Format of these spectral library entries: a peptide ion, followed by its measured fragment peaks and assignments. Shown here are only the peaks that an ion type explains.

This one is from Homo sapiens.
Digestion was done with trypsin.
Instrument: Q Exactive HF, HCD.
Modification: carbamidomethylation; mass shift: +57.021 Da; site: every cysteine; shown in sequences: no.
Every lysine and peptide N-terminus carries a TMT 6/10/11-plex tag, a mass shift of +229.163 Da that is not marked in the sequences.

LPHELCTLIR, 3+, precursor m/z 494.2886
110.072 93 Imm-H
133.043 5 Imm-C(cam)
158.093 7 y1-NH3
175.119 31 y1
207.124 7 int(PH-CO)
215.139 9 int(TL)
230.170 38 intact tag
235.119 9 int(PH)
244.075 7 int(CT-H2O)
262.086 7 int(CT)
271.177 10 y2-NH3
288.203 6 y2
289.187 32 b3++
315.259 17 a1
343.254 100 b1
353.708 25 b4++
357.159 10 int(LCT-H2O)
375.170 11 int(LCT)
401.287 6 y3
410.250 5 b5++
440.307 44 b2
502.335 13 y4
549.371 5 a3
577.366 14 b3
662.365 26 y5
775.450 18 y6
904.492 12 y7
Estimated probability: 99%

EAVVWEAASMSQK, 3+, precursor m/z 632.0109
143.082 8 int(AA)
159.092 54 Imm-W
230.170 38 intact tag
316.129 10 int(WE)
359.212 8 b1
376.276 44 y1
430.250 23 b2
487.308 8 y2-NH3
501.323 8 a3
504.335 17 y2
529.319 64 b3
591.367 37 y3
628.387 100 b4
722.407 9 y4
786.472 5 a5
809.439 14 y5
814.465 26 b5
880.476 5 y6
943.509 15 b6
1014.546 5 b7
Estimated probability: 99%

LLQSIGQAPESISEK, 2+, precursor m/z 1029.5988
227.103 6 int(PE)
230.170 100 intact tag
296.124 6 int(PES-H2O)
314.134 4 int(PES)
315.259 28 a1
343.254 57 b1
376.276 33 y1
428.344 7 a2
456.338 33 b2
505.319 11 y2
556.402 8 a3
584.397 38 b3
592.351 26 y3
643.435 9 a4
653.418 12 b4-H2O
671.429 38 b4
705.434 6 y4
756.518 8 a5
766.503 5 b5-H2O
784.513 11 b5
792.467 12 y5
841.535 12 b6
941.599 6 a7
969.593 18 b7
1000.550 4 y7-H2O
1018.562 32 y7
1040.630 12 b8
1089.599 10 y8
1274.680 9 y10
1275.683 9 y10 13C
Estimated probability: 99%

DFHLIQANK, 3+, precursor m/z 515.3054
110.072 95 Imm-H
120.081 5 Imm-F
230.170 59 intact tag
285.135 3 int(FH)
315.166 52 b3++
345.197 46 b1
371.708 8 b4++
376.276 24 y1
464.271 31 a2
473.292 6 y2-NH3
490.319 23 y2
492.265 100 b2
561.356 33 y3
601.330 37 a3
629.324 91 b3
671.406 5 y4-H2O
672.387 18 y4-NH3
689.414 18 y4
714.413 5 a4
742.408 10 b4
802.498 6 y5
Estimated probability: 99%